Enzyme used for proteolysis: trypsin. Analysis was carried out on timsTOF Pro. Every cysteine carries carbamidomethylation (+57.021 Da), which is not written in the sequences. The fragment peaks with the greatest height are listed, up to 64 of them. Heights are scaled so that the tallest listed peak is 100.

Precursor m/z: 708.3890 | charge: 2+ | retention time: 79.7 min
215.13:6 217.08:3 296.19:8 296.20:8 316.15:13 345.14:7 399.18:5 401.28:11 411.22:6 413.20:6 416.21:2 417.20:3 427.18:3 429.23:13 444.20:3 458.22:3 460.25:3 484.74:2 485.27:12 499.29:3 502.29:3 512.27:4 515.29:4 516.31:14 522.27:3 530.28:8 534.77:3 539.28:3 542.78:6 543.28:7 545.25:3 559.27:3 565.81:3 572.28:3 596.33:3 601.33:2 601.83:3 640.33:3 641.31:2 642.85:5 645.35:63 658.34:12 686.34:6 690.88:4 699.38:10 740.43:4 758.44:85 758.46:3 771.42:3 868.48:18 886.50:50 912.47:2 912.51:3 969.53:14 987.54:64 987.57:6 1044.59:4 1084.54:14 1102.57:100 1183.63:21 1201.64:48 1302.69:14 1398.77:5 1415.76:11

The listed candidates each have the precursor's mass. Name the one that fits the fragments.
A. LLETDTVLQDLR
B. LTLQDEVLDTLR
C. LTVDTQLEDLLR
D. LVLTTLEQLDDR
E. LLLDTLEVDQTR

Candidate C: LTVDTQLEDLLR. Matched b and y ions per candidate: 1 for A, 5 for B, 15 for C, 1 for D and 1 for E.

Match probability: 0.99
Interpreted peaks: y9+ 1102.57, y6+ 758.44, y8+ 987.54, y5+ 645.35, y7+ 886.50, y10+ 1201.64, y10-H2O+ 1183.63, y7-H2O+ 868.48, y4+ 516.31, y11+ 1302.69, y8-H2O+ 969.53, y9-H2O+ 1084.54, internal-TVD 316.15, b4+ 429.23, y8-H2O++ 485.27, b6+ 658.34, y3+ 401.28, prec-H2O++ 699.38, b5+ 530.28, b3-H2O+ 296.19, y9-H2O++ M+1 543.28, internal-DTQ 345.14, b2+ 215.13, b4-H2O+ 411.22, y9-H2O++ 542.78, y11-H2O++ 642.85, b5-H2O+ 512.27, y6-H2O+ 740.43, b6-H2O+ 640.33, a5+ 502.29, y4-NH3+ 499.29, internal-DT 217.08, internal-TVDT 417.20, b7+ 771.42, internal-VDTQ 444.20, y10++ M+1 601.83, y10++ 601.33, b6-NH3+ 641.31